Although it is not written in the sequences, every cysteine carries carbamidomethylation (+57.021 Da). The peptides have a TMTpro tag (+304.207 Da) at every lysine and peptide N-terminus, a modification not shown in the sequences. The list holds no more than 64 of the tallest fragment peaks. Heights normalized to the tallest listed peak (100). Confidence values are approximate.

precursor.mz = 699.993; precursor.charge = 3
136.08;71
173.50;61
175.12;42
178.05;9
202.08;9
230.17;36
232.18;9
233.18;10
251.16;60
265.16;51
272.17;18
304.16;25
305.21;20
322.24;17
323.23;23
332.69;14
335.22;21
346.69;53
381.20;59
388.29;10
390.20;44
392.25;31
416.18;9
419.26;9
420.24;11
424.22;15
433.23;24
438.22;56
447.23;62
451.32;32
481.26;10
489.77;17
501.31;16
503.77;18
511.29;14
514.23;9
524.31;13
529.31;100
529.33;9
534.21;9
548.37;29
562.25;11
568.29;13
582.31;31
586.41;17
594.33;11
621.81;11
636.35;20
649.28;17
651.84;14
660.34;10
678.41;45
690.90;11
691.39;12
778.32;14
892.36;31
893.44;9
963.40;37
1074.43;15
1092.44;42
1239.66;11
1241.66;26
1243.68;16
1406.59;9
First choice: SHYSNIEANESEEER
Confidence in the match: very strong, 99%
Lower-ranked matches: none
Modifications: only the fixed ones
Elemental formula: C80[13C]7H133N23[15N]2O35
Intensity explained: 55%
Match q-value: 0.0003
Fragment matches:
529.31	b(2)
136.08	immonium Y
447.23	b(5)^2+
381.20	b(4)-H2O^2+
438.22	b(5)-H2O^2+
346.69	b(3)^2+
265.16	b(2)^2+
390.20	b(4)^2+
1092.44	y(9)
175.12	y(1)
963.40	y(8)
892.36	y(7)
392.25	b(1)
304.16	y(2)
305.21	intact tag
503.77	b(6)^2+
649.28	y(5)
501.31	a(2)
1074.43	y(9)-H2O
778.32	y(6)
511.29	b(2)-H2O
568.29	b(7)^2+
562.25	y(4)
202.08	internal SN
416.18	y(3)-NH3
893.44	b(5)

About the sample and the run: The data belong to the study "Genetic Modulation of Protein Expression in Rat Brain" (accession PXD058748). Sample from Rattus norvegicus. Sample details: material: whole brain. The peptides come from proteins digested with trypsin. MS2 spectra: HCD, acquired on Orbitrap Fusion.